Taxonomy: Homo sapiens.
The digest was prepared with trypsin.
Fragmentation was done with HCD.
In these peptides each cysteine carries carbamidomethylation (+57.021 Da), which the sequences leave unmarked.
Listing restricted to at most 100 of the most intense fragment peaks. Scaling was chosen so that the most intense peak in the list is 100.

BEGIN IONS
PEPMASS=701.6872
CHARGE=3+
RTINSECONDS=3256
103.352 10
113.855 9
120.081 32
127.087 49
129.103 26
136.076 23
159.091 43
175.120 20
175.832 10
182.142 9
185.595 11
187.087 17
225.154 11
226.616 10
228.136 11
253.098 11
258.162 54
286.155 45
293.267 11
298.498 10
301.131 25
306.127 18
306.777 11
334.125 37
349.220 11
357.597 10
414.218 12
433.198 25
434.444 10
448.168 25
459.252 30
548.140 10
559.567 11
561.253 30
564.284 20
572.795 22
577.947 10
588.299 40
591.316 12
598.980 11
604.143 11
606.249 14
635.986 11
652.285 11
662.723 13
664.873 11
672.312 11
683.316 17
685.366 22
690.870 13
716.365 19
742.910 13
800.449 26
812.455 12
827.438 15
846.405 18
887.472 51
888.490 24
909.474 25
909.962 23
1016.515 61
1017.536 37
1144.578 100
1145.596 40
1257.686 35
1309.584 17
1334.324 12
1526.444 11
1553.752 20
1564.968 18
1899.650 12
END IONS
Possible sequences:
#1 VWM[Oxidation]WNLIQESVLEHFR [99%]
Modified residues: oxidation on M3
Molecular formula: C98H143N25O25S
Precursor error: -0.5 ppm
Matched intensity: 55%
Backbone bonds with an ion: 11 of 15
Source protein: Methylmalonic aciduria type A protein, mitochondrial (MMAA, Q8IVH4)
Position in protein: 365-380
Organism: Homo sapiens
Observed mass: 2102.040 Da
Order not shown by the fragments: V1-W2, N5-L6, V11-L12, H14-F15
Fragment annotation:
175.120  y1
459.252  y3
588.299  y4
800.449  y6
887.472  y7
1016.515  y8
1144.578  y9
572.795  y9++
1257.686  y10
742.910  y12++
909.474  y14++
286.155  b2
433.198  b3
846.405  b6
564.284  y9-NH3++
827.438  y13-NH3++
258.162  a2
228.136  internal-NL
301.131  internal-WN
306.127  internal-WM[Oxidation]-CO
334.125  internal-WM[Oxidation]
414.218  internal-WNL
448.168  internal-M[Oxidation]WN
561.253  internal-M[Oxidation]WNL
120.081  immonium F
159.091  immonium W